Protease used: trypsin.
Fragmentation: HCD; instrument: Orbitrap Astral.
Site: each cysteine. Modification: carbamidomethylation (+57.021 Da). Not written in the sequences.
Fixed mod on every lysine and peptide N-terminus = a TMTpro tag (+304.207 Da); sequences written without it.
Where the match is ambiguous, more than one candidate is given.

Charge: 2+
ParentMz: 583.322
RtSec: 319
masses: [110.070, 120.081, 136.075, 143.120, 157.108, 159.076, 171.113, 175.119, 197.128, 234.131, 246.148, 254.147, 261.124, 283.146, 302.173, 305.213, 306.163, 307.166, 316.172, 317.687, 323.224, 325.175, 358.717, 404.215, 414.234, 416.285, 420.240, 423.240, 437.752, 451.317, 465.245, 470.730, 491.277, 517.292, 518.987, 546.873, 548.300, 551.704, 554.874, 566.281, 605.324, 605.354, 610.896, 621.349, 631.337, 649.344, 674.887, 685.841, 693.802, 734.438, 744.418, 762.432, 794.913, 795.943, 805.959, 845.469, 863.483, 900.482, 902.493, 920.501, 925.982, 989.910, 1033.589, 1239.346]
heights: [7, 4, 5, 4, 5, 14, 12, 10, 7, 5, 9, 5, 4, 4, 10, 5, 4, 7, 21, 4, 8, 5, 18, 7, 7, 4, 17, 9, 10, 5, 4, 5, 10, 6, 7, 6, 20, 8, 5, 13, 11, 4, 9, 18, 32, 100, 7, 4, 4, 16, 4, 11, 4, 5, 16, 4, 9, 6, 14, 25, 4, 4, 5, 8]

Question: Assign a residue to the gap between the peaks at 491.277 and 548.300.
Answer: The two peaks differ by 57.023; this matches glycine (G), residue mass 57.021.

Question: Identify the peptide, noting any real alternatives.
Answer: DAGTITGLN, secure

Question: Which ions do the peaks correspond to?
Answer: 143.120 = GL-CO internal; 159.076 = GT internal; 171.113 = GL internal; 246.148 = y2; 305.213 = whole tag; 404.215 = y4; 420.240 = b1; 491.277 = b2; 517.292 = y5; 548.300 = b3; 621.349 = a4; 631.337 = b4-H2O; 649.344 = b4; 734.438 = a5; 744.418 = b5-H2O; 762.432 = b5; 845.469 = b6-H2O; 863.483 = b6; 902.493 = b7-H2O; 920.501 = b7; 1033.589 = b8

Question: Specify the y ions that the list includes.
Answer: y2, y4 and y5.

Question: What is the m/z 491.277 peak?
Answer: The annotation at m/z 491.277 is b2, which stands for the first 2 residues (DA), charge 1+.